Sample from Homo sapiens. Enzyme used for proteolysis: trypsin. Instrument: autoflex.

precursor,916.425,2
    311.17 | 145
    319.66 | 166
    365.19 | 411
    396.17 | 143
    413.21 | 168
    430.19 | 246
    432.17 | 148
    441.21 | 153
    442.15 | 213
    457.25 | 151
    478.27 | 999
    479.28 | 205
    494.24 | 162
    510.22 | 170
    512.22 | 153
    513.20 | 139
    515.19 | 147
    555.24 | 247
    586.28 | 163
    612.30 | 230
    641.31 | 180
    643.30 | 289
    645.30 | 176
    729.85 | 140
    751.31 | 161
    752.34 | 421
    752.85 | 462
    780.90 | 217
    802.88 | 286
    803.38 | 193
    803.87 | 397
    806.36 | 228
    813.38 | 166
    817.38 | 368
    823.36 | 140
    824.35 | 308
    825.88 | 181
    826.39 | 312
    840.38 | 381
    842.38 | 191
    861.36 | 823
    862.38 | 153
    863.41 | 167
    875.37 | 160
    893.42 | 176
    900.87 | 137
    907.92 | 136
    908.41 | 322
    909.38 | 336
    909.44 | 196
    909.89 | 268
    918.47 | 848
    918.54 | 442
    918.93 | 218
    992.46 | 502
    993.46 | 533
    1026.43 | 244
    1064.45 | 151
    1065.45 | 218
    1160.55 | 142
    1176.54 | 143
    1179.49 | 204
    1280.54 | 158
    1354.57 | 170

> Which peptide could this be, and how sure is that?
GGHILPC[+57.0215]QEPAQNTFY (prob. 99%)

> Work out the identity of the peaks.
b4 365.19, y3 430.19, b5 478.27, int(PC[+57.0215]QE) 515.19, b14++ 752.34, b14++ M+1 752.85, b15-NH3++ 817.38, y7-NH3 823.36, b15++ 825.88, b15++ M+1 826.39, y7 840.38, b8 863.41, precursor-NH3++ 907.92, b9 992.46, b9 M+1 993.46, b11 1160.55, y11 1354.57

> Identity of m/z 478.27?
The m/z 478.27 peak is b5, meaning the first 5 residues (GGHIL), charge 1+.

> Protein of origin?
Sucrase-isomaltase, intestinal (SI, P14410), residues 1687 to 1702.

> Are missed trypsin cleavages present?
None were missed.

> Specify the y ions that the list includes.
y3, y7 and y11.